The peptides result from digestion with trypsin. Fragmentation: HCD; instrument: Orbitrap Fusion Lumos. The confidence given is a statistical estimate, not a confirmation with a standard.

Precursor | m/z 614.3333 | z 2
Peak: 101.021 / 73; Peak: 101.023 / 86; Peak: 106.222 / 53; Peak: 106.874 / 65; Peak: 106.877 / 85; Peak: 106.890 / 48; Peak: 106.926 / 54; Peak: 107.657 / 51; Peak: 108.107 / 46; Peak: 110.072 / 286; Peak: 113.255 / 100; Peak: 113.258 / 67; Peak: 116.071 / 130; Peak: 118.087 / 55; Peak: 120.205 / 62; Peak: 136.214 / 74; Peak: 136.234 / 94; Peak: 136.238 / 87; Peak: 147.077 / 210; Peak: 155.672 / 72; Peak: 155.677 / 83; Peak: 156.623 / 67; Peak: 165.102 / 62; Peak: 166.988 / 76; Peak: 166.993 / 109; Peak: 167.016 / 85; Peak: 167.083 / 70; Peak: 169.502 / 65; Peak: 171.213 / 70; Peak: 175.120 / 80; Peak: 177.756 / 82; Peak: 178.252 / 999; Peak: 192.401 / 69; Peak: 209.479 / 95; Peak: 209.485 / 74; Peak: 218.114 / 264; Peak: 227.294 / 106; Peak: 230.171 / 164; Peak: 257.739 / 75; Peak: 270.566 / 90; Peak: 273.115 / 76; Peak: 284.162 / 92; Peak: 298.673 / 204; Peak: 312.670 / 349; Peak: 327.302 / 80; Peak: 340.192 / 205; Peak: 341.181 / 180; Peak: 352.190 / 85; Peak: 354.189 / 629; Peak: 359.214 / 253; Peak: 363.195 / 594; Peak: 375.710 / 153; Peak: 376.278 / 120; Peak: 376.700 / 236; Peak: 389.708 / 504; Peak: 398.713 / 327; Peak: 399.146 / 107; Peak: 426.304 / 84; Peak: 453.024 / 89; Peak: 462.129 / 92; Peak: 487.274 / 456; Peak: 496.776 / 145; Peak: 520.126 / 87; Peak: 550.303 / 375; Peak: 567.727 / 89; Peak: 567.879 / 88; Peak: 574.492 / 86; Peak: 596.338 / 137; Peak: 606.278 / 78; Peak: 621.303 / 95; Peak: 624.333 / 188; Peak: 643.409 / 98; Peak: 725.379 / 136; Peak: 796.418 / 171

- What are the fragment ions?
  y1 +Q: 147.077
y2 +A: 218.114
b1 +(tmt)-E: 359.214
b2 +Q: 487.274
b3 +H: 624.333
b4 +T: 725.379
b4^2: 363.195
b5 +A: 796.418
b5^2: 398.713
b4-H2O^2: 354.189
b5-H2O^2: 389.708
b7-H2O^2: 496.776
a3: 596.338
imm(H): 110.072
whole tag: 230.171

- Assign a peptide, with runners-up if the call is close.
  (tmt)-EQHTALTAQ
Assignment confidence: very high
Could also be: none in contention

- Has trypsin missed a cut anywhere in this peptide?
  It has none.

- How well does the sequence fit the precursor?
  theoretical_mz=614.3302; error=+5.1 ppm.

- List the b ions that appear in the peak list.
  b1, b2, b3, b4 and b5.